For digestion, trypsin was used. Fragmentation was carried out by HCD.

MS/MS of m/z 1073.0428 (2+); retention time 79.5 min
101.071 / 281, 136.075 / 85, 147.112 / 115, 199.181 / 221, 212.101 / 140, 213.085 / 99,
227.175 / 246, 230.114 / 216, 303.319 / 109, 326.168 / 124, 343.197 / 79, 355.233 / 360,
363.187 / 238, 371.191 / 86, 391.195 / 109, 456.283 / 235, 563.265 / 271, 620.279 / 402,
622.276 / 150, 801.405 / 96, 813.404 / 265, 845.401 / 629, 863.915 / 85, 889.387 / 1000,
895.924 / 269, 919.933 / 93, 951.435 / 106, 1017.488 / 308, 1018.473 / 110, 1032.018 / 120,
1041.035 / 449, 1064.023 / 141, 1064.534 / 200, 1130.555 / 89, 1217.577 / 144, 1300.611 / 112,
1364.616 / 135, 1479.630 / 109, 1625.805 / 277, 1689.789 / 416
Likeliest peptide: LLQTPIDM[Oxidation]SLKPNDAESEK
Probability correct: 0.99
Mods: oxidation on M8
Chemical formula: C91H153N23O34S
Calculated mass: 2144.0671 Da
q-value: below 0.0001
Measured neutral mass: 2144.071 Da
Ions assigned:
* 147.112 = y1
* 363.187 = y3
* 563.265 = y5
* 889.387 = y8
* 1017.488 = y9
* 1130.555 = y10
* 1364.616 = y12
* 1689.789 = y15
* 845.401 = y15^2+
* 895.924 = y16^2+
* 227.175 = b2
* 355.233 = b3
* 456.283 = b4
* 1625.805 = y15-64
* 813.404 = y15-64^2+
* 951.435 = y17-17^2+
* 199.181 = a2
* 1041.035 = p-64^2+
* 1064.023 = p-18^2+
* 1064.534 = p-17^2+
* 212.101 = int(PN)
* 230.114 = int(QT)
* 326.168 = int(PID)
* 343.197 = int(LQT)
* 101.071 = imm Q